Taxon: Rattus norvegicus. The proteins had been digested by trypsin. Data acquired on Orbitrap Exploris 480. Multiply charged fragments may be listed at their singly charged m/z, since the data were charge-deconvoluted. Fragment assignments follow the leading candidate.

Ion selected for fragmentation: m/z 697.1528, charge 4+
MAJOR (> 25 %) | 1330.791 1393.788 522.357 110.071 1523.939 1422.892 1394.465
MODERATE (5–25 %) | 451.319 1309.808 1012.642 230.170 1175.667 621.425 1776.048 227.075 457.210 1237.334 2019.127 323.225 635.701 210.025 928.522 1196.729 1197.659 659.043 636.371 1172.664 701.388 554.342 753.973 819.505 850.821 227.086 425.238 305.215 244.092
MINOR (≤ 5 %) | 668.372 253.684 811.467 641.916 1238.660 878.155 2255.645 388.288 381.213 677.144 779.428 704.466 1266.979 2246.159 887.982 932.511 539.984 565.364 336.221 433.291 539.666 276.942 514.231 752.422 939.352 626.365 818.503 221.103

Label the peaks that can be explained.
110.07: imm(H), 305.22: intact tag, 433.29: b3(2+), 451.32: y1, 522.36: y2, 554.34: b10(3+), 621.43: y3, 704.47: y4-64, 818.50: y5-64, 1012.64: b4, 1196.73: b6, 1309.81: b7, 1422.89: b8, 1523.94: b9

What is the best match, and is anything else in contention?
(tmtpro)-AGK(tmtpro)FPSLLTHNENM(ox)VAK(tmtpro) [99%]

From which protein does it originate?
Large ribosomal subunit protein uL1 (Rpl10a, P62907), residues 131 to 147.

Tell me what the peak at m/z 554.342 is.
The peak at m/z 554.342 comes from b10(3+), that is, the first 10 residues (AGKFPSLLTH), charge 3+.